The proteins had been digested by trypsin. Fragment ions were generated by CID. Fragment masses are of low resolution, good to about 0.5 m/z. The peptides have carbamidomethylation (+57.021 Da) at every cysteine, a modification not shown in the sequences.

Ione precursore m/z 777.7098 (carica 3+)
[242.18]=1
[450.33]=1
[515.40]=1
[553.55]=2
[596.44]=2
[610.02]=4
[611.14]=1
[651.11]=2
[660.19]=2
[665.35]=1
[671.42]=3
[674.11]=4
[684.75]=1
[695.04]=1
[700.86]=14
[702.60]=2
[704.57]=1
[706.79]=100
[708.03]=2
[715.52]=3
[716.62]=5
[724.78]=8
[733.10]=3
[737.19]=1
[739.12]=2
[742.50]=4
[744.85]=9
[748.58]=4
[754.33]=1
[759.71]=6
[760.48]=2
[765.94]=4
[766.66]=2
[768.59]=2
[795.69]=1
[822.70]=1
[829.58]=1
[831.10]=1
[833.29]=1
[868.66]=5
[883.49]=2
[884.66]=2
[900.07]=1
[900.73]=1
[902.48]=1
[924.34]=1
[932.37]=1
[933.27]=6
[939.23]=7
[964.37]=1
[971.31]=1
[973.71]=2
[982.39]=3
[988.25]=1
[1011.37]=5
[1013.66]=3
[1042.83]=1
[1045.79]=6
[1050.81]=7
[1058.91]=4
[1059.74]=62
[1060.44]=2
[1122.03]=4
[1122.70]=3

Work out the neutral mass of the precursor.
2330.108 Da. Working: subtract the proton mass 1.00728 from the m/z, then multiply by 3.

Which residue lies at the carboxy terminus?
Lysine, K.

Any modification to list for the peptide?
Yes, specifically a heavy SILAC label on K21.

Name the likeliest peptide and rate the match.
VNPGVEAHTHEFIQTGQEDSK[+8.0142]
Certainty: 0.99

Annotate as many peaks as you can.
{"y6": 671.42, "y9": 1013.66, "y15++": 868.66, "y16++": 933.27, "y17++": 982.39, "y19++": 1059.74, "y19+++": 706.79, "y20+++": 744.85, "b13++": 716.62, "b19++": 1045.79, "y8-NH3": 883.49, "y19-H2O+++": 700.86, "y8-NH3 isotope": 884.66}